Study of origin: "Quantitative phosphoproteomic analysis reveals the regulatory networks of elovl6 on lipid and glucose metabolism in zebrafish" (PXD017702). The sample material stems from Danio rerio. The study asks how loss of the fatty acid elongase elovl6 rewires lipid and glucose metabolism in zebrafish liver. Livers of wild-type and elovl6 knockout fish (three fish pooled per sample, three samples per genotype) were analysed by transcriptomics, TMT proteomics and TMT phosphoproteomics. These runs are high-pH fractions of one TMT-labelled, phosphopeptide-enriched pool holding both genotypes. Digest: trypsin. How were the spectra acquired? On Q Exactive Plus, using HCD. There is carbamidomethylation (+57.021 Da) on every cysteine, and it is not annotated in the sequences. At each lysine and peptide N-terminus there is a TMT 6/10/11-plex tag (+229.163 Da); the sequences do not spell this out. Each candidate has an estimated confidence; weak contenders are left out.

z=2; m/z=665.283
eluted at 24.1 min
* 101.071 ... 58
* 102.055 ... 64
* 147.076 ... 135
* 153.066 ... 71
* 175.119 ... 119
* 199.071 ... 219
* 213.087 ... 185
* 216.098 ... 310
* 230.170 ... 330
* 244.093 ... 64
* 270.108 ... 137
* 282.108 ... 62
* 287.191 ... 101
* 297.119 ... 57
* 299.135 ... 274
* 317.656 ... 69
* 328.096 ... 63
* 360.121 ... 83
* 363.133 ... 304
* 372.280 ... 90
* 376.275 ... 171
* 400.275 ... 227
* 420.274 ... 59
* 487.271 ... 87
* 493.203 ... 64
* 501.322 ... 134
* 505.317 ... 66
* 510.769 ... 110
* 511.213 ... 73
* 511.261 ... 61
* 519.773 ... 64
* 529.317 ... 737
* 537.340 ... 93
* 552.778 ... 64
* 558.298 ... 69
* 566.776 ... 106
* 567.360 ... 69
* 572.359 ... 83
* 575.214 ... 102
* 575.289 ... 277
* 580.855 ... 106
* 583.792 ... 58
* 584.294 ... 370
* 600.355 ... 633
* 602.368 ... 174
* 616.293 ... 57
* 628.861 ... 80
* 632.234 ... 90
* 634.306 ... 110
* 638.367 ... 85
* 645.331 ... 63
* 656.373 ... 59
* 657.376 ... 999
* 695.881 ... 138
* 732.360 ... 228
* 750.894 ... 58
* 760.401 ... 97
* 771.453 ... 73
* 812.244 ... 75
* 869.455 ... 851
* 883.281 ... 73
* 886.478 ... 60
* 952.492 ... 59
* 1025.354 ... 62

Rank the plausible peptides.
GLEAGPDM(ox)S(ph)Q
Match confidence: 0.99
Competing matches: nothing close

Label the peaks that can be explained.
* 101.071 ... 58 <imm. Q>
* 102.055 ... 64 <imm. E>
* 147.076 ... 135 <y1>
* 153.066 ... 71 <?>
* 175.119 ... 119 <?>
* 199.071 ... 219 <?>
* 213.087 ... 185 <int(PD)>
* 216.098 ... 310 <y2-H3PO4>
* 230.170 ... 330 <whole tag>
* 244.093 ... 64 <?>
* 270.108 ... 137 <int(GPD)>
* 282.108 ... 62 <?>
* 287.191 ... 101 <b1>
* 297.119 ... 57 <?>
* 299.135 ... 274 <?>
* 317.656 ... 69 <?>
* 328.096 ... 63 <?>
* 360.121 ... 83 <int(PDM(ox))>
* 363.133 ... 304 <y3-H3PO4>
* 372.280 ... 90 <a2>
* 376.275 ... 171 <?>
* 400.275 ... 227 <b2>
* 420.274 ... 59 <?>
* 487.271 ... 87 <?>
* 493.203 ... 64 <?>
* 501.322 ... 134 <a3>
* 505.317 ... 66 <?>
* 510.769 ... 110 <?>
* 511.213 ... 73 <?>
* 511.261 ... 61 <?>
* 519.773 ... 64 <?>
* 529.317 ... 737 <b3>
* 537.340 ... 93 <?>
* 552.778 ... 64 <?>
* 558.298 ... 69 <?>
* 566.776 ... 106 <?>
* 567.360 ... 69 <?>
* 572.359 ... 83 <a4>
* 575.214 ... 102 <y5-H3PO4>
* 575.289 ... 277 <?>
* 580.855 ... 106 <?>
* 583.792 ... 58 <?>
* 584.294 ... 370 <?>
* 600.355 ... 633 <b4>
* 602.368 ... 174 <?>
* 616.293 ... 57 <precursor-H3PO4^2>
* 628.861 ... 80 <?>
* 632.234 ... 90 <y6-H3PO4>
* 634.306 ... 110 <?>
* 638.367 ... 85 <?>
* 645.331 ... 63 <?>
* 656.373 ... 59 <?>
* 657.376 ... 999 <b5>
* 695.881 ... 138 <?>
* 732.360 ... 228 <?>
* 750.894 ... 58 <?>
* 760.401 ... 97 <?>
* 771.453 ... 73 <?>
* 812.244 ... 75 <?>
* 869.455 ... 851 <b7>
* 883.281 ... 73 <?>
* 886.478 ... 60 <?>
* 952.492 ... 59 <b8-CH4SO>
* 1025.354 ... 62 <y9-H2O>

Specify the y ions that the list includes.
y1.

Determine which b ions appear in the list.
b1, b2, b3, b4, b5 and b7.